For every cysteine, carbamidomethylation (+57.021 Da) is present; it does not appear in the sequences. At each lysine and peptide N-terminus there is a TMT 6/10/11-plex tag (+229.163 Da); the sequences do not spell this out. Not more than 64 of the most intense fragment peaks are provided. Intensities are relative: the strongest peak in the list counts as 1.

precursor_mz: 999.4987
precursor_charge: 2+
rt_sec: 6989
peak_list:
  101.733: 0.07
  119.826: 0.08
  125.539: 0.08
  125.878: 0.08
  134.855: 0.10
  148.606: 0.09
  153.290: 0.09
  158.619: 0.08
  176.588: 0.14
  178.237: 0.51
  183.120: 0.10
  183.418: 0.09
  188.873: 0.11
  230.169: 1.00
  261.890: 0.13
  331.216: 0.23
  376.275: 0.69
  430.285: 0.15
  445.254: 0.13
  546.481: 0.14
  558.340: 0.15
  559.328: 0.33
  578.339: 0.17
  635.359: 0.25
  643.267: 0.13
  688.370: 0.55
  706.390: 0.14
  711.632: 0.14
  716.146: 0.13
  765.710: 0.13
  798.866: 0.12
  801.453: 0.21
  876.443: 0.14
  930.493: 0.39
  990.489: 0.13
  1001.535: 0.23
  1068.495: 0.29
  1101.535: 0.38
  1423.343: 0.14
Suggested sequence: TVEEIEACMAGSDK (prob. 99%)
PTMs: only the fixed ones; Elemental formula: C77[13C]8H142N18[15N]2O30S2; Calculated monoisotopic mass: 1996.9851 Da; Precursor mass error: -1.1 ppm; Explained intensity: 58%; From protein: Xaa-Pro dipeptidase (PEPD, A0ABI7X4S9); Residues: 523-536; Observed mass: 1996.983 Da; Residues the ladder does not order: C8-M9, S12-D13
Fragment matches: 376.275 -> y(1) | 578.339 -> y(3) | 635.359 -> y(4) | 706.390 -> y(5) | 1068.495 -> y(8) | 331.216 -> b(1) | 430.285 -> b(2) | 559.328 -> b(3) | 688.370 -> b(4) | 801.453 -> b(5) | 930.493 -> b(6) | 1001.535 -> b(7) | 990.489 -> precursor-H2O++ | 230.169 -> intact tag

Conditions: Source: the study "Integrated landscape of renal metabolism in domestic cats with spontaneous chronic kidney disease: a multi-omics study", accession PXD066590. The sample comes from Felis catus. Conditions of this sample: material: kidney cortex. Digest: trypsin. Which instrument? Orbitrap Fusion Lumos.